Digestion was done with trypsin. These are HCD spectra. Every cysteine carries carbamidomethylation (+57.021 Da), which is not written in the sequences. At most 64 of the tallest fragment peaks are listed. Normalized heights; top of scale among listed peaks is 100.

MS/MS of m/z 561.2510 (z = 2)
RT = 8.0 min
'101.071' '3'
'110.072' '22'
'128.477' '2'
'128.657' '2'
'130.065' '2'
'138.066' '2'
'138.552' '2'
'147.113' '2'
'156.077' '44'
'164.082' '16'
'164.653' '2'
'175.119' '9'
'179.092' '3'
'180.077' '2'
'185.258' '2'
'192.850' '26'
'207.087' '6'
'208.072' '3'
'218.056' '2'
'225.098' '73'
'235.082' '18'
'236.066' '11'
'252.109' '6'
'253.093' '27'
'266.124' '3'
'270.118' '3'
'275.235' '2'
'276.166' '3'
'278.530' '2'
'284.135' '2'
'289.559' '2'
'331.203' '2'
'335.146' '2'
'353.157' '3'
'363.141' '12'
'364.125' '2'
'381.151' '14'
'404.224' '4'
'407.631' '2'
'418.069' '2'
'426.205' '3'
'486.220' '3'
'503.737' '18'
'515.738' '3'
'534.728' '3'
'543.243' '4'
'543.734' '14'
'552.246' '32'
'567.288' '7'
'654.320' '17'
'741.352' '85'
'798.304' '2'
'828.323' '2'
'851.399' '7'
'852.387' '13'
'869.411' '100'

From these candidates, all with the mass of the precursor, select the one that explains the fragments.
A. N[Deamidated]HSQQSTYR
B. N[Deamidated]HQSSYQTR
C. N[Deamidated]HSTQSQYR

Option B: N[Deamidated]HQSSYQTR. The counts of b and y ions that match are 5 for A, 10 for B and 4 for C.

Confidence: secure, 99%
Ions assigned:
* 101.071 = Imm-Q
* 110.072 = Imm-H
* 175.119 = y1
* 225.098 = a2
* 235.082 = b2-H2O
* 236.066 = b2-NH3
* 253.093 = b2
* 266.124 = int(HQ)
* 276.166 = y2
* 353.157 = a3
* 363.141 = b3-H2O
* 364.125 = b3-NH3
* 381.151 = b3
* 404.224 = y3
* 426.205 = y7-H2O++
* 503.737 = y8++
* 552.246 = precursor-H2O++
* 567.288 = y4
* 654.320 = y5
* 741.352 = y6
* 828.323 = b7-H2O
* 851.399 = y7-H2O
* 852.387 = y7-NH3
* 869.411 = y7